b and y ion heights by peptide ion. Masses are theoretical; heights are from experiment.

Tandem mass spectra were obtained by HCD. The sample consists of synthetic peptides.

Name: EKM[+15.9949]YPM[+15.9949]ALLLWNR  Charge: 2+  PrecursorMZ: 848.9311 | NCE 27
	175.119	11% = y1
	258.145	17% = b2
	289.162	14% = y2
	405.180	23% = b3
	475.241	32% = y3
	565.313	12% = y9²⁺
	568.244	23% = b4
	588.325	28% = y4
	646.845	7% = y10²⁺
	701.409	21% = y5
	720.362	8% = y11²⁺
	784.410	9% = y12²⁺
	814.493	11% = y6
	885.531	10% = y7
	1032.566	8% = y8
	1129.619	100% = y9
	1292.682	25% = y10
	1439.717	10% = y11

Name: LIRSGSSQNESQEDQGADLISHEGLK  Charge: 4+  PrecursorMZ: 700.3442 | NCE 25
	147.113	3% = y1
	227.175	4% = b2
	383.277	6% = b3
	415.230	10% = b8²⁺
	448.764	2% = y8²⁺
	472.251	22% = b9²⁺
	536.773	43% = b10²⁺
	547.269	3% = y15³⁺
	570.306	6% = y11²⁺
	576.280	11% = y16³⁺
	580.289	9% = b11²⁺
	583.320	3% = y5
	614.362	10% = b6
	634.336	6% = y12²⁺
	657.308	6% = y18³⁺
	670.352	13% = y6
	691.849	74% = y13²⁺
	708.839	6% = b13²⁺
	756.370	48% = y14²⁺
	783.436	6% = y7
	820.400	38% = y15²⁺
	829.453	29% = b8
	863.916	100% = y16²⁺
	928.437	24% = y17²⁺
	943.496	7% = b9
	985.458	34% = y18²⁺
	1011.547	3% = y9
	1072.538	7% = b10

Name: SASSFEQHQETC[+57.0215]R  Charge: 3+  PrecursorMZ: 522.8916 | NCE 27
	159.076	24% = b2
	175.119	1% = y1
	246.108	4% = b3
	333.140	1% = b4
	335.150	1% = y2
	347.153	1% = y5²⁺
	415.682	2% = y6²⁺
	436.197	2% = y3
	479.712	3% = y7²⁺
	480.209	1% = b5
	544.233	7% = y8²⁺
	565.240	2% = y4
	566.239	1% = b10²⁺
	609.251	1% = b6
	617.767	19% = y9²⁺
	661.283	23% = y10²⁺
	693.298	3% = y5
	704.799	100% = y11²⁺
	740.318	5% = y12²⁺
	830.357	3% = y6
	958.416	1% = y7
	1087.458	1% = y8

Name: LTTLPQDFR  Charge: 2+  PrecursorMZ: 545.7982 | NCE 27
	175.119	5% = y1
	215.139	24% = b2
	283.140	1% = y4²⁺
	316.187	10% = b3
	322.187	12% = y2
	331.666	21% = y5²⁺
	388.208	4% = y6²⁺
	429.271	4% = b4
	437.214	2% = y3
	438.732	1% = y7²⁺
	489.256	5% = y8²⁺
	565.273	2% = y4
	662.326	100% = y5
	769.409	2% = b7
	775.410	11% = y6
	876.457	31% = y7
	977.505	6% = y8

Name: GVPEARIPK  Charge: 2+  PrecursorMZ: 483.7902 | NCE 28
	147.113	1% = y1
	157.097	3% = b2
	244.166	2% = y2
	254.150	1% = b3
	292.698	1% = y5²⁺
	357.219	1% = y6²⁺
	357.250	1% = y3
	362.211	1% = b7²⁺
	383.193	1% = b4
	405.745	100% = y7²⁺
	410.737	1% = b8²⁺
	455.279	1% = y8²⁺
	513.351	1% = y4
	584.388	4% = y5
	610.331	1% = b6
	713.430	3% = y6
	723.415	1% = b7
	810.483	11% = y7

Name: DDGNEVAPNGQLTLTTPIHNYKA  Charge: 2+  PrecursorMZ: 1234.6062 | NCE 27
	381.213	8% = y3
	402.126	14% = b4
	495.256	15% = y4
	531.168	43% = b5
	630.237	25% = b6
	632.315	27% = y5
	701.274	28% = b7
	842.452	70% = y7
	884.473	100% = y16²⁺
	919.992	62% = y17²⁺
	943.500	26% = y8
	969.526	10% = y18²⁺
	1044.547	23% = y9
	1119.579	27% = y21²⁺
	1157.631	22% = y10
	1258.679	25% = y11
	1371.763	11% = y12

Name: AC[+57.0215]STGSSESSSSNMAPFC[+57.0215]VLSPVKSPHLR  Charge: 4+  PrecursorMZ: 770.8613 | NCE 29
	175.119	5% = y1
	232.075	15% = b2
	288.203	1% = y2
	319.107	3% = b3
	420.155	3% = b4
	467.285	2% = y8²⁺
	510.801	3% = y9²⁺
	522.315	3% = y4
	546.305	21% = y14³⁺
	564.208	3% = b6
	569.984	7% = y15³⁺
	609.347	5% = y5
	616.877	1% = y11²⁺
	651.240	2% = b7
	696.893	6% = y12²⁺
	737.442	3% = y6
	738.710	2% = y20³⁺
	770.427	20% = y13²⁺
	780.283	4% = b8
	818.953	100% = y14²⁺
	854.472	38% = y15²⁺
	919.992	11% = y16²⁺
	933.563	10% = y8
	977.013	11% = y17²⁺
	1064.046	5% = y19²⁺
	1107.562	4% = y20²⁺
	1133.679	5% = y10
	1151.078	3% = y21²⁺
	1242.454	5% = b13

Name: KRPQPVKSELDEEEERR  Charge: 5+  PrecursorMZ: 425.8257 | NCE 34
	166.114	17% = y2²⁺
	175.119	26% = y1
	191.632	7% = b3²⁺
	230.635	29% = y3²⁺
	255.661	3% = b4²⁺
	285.203	3% = b2
	295.156	13% = y4²⁺
	304.187	4% = b5²⁺
	331.220	18% = y2
	353.722	5% = b6²⁺
	359.678	24% = y5²⁺
	382.256	3% = b3
	424.199	64% = y6²⁺
	460.263	3% = y3
	473.895	5% = y11³⁺
	481.712	100% = y7²⁺
	506.918	1% = y12³⁺
	510.315	5% = b4
	525.806	4% = b9²⁺
	538.254	48% = y8²⁺
	539.269	21% = y13³⁺
	589.305	2% = y4
	602.776	15% = y9²⁺
	639.862	2% = b11²⁺
	646.292	47% = y10²⁺
	706.436	8% = b6
	710.339	32% = y11²⁺
	718.348	2% = y5
	759.873	11% = y12²⁺
	808.400	3% = y13²⁺
	847.390	2% = y6

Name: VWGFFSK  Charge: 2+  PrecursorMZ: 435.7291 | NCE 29
	147.113	10% = y1
	234.145	34% = y2
	286.155	12% = b2
	343.176	1% = b3
	381.213	28% = y3
	386.195	1% = y6²⁺
	528.282	9% = y4
	585.303	100% = y5
	771.382	60% = y6

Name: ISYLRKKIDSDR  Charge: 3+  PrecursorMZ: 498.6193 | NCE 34
	175.119	16% = y1
	201.123	5% = b2
	290.146	1% = y2
	303.148	1% = y5²⁺
	364.187	1% = b3
	367.196	1% = y6²⁺
	377.178	16% = y3
	445.285	4% = b7²⁺
	477.271	1% = b4
	492.205	8% = y4
	501.827	2% = b8²⁺
	509.294	3% = y8²⁺
	559.340	1% = b9²⁺
	565.836	9% = y9²⁺
	602.856	1% = b10²⁺
	605.289	7% = y5
	633.372	1% = b5
	647.367	33% = y10²⁺
	660.370	1% = b11²⁺
	690.883	100% = y11²⁺
	733.384	3% = y6
	761.467	1% = b6
	861.479	1% = y7
	889.562	1% = b7

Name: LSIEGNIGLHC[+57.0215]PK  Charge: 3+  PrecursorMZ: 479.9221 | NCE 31
	147.113	12% = y1
	201.123	65% = b2
	244.166	25% = y2
	356.184	7% = y6²⁺
	404.196	34% = y3
	412.726	10% = y7²⁺
	469.747	7% = y8²⁺
	498.258	53% = y9²⁺
	541.255	34% = y4
	562.779	73% = y10²⁺
	614.314	3% = b6
	619.322	33% = y11²⁺
	654.339	18% = y5
	662.838	44% = y12²⁺
	711.361	100% = y6
	824.445	22% = y7
	938.488	11% = y8
	995.509	44% = y9
	1124.552	29% = y10

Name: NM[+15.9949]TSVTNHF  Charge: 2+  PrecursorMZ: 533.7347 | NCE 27
	166.086	8% = y1
	262.086	75% = b2
	303.145	20% = y2
	363.133	10% = b3
	417.188	12% = y3
	450.165	2% = b4
	476.713	9% = y8²⁺
	518.236	47% = y4
	549.234	1% = b5
	617.304	24% = y5
	704.336	56% = y6
	764.324	1% = b7
	805.384	100% = y7
	952.419	2% = y8

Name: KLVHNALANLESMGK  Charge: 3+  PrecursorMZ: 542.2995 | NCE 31
	147.113	19% = y1
	204.134	37% = y2
	296.682	52% = b5²⁺
	332.200	100% = b6²⁺
	335.175	18% = y3
	341.255	4% = b3
	388.742	47% = b7²⁺
	422.207	65% = y4
	424.261	22% = b8²⁺
	478.314	28% = b4
	481.283	26% = b9²⁺
	537.825	5% = b10²⁺
	551.249	60% = y5
	592.357	6% = b5
	642.822	13% = y12²⁺
	663.394	49% = b6
	664.333	40% = y6
	692.356	6% = y13²⁺
	748.898	5% = y14²⁺
	776.478	17% = b7
	778.376	71% = y7
	847.515	19% = b8
	849.413	91% = y8
	961.558	16% = b9
	962.498	28% = y9
	1033.535	5% = y10